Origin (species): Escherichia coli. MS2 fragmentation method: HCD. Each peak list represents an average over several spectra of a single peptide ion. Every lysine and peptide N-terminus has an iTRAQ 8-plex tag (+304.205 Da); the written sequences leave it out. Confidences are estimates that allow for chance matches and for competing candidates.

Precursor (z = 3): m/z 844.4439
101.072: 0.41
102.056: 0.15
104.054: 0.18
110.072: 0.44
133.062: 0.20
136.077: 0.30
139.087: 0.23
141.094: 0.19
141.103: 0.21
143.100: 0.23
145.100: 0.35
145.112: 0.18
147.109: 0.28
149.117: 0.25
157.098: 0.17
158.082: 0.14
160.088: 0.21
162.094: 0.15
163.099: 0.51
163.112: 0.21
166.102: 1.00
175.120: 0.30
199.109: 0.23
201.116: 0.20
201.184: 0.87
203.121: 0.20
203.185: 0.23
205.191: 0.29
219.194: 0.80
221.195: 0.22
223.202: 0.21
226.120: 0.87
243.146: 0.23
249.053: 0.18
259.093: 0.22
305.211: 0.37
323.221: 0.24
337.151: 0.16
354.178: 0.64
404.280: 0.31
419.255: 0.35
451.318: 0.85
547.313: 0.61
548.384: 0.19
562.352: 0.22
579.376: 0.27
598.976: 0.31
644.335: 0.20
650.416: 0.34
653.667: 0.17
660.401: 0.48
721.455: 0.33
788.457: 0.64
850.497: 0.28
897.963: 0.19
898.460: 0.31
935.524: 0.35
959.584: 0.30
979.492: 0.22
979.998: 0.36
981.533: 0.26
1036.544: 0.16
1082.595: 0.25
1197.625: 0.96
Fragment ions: 451.318 = y1 +K | 579.376 = y2 +Q | 650.416 = y3 +A | 721.455 = y4 +A | 850.497 = y5 +E | 981.533 = y6 +M | 419.255 = b1 +N | 547.313 = b2 +Q | 660.401 = b3 +I | 788.457 = b4 +Q | 935.524 = b5 +F | 1082.595 = b6 +F | 1197.625 = b7 +D | 562.352 = y2-NH3 | 354.178 = PQQ internal | 101.072 = imm. Q | 102.056 = imm. E | 104.054 = imm. M | 305.211 = whole tag
Interpretation: NQIQFFDPQQMEAAQK
Confidence: very high
Modified residues: only the fixed ones; Chemical formula: C98[13C]14H175N29[15N]2O33S; Backbone bonds with an ion: 13 of 15; Order not fixed by the main ion series: P8-Q10